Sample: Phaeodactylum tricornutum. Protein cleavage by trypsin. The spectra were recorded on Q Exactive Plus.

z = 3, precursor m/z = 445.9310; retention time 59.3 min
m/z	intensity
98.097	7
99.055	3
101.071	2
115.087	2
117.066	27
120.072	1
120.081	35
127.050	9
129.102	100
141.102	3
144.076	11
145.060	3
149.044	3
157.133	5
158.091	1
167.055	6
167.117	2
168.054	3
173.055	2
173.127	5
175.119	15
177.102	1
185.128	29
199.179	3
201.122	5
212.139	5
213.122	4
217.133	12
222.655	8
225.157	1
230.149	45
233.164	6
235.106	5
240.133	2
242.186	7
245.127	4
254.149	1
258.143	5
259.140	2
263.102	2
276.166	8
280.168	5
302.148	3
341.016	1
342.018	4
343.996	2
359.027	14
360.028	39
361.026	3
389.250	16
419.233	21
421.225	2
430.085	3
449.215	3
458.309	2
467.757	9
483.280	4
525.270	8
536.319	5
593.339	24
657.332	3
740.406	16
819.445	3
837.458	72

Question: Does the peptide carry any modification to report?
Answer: Yes. Mods: carbamidomethylation on the N-terminus.

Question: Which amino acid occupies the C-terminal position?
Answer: Arginine [R].

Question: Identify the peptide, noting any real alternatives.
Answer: (cam)-SILKPFGFLTR (85%) or anything else (15%)

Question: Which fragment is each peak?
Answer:
mz,ion
117.07,a1
120.08,immonium F
145.06,b1
158.09,y1-NH3
175.12,y1
217.13,internal PF-CO
230.15,a2
240.13,b2-H2O
242.19,internal LK
245.13,internal PF
258.14,b2
259.14,y2-NH3
276.17,y2
302.15,internal PFG
389.25,y3
419.23,y7^2
449.22,internal PFGF
483.28,y8^2
536.32,y4
593.34,y5
740.41,y6
819.45,y7-H2O
837.46,y7

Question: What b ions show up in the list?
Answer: b1 and b2.

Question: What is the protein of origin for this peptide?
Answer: Small ribosomal subunit protein uS9c (rps9, A0T0K2), residues 104 to 114.